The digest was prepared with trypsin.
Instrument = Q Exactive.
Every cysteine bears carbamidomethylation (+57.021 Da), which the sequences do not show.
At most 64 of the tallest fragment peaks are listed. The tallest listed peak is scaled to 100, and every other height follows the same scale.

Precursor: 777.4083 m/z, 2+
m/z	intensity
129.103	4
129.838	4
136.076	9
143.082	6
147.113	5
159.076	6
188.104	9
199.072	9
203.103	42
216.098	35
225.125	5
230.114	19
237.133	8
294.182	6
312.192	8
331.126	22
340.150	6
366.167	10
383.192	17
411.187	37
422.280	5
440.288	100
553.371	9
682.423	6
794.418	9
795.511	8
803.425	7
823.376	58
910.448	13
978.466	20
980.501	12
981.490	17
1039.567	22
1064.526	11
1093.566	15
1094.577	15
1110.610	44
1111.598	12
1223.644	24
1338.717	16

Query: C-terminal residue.
K, that is, lysine.

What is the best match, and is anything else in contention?
NTDIADELELPPVK
How sure: confident, 99%

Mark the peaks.
y(1)-H2O+ (129.10) | y(1)+ (147.11) | a(2)+ (188.10) | b(2)-NH3+ (199.07) | b(2)+ (216.10) | int(PPV) (294.18) | b(3)+ (331.13) | y(4)-H2O+ (422.28) | y(4)+ (440.29) | y(5)+ (553.37) | y(9)+ (1039.57) | y(10)+ (1110.61) | y(12)+ (1338.72)

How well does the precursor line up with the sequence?
The error is +2.3 ppm, given a calculated m/z of 777.4065.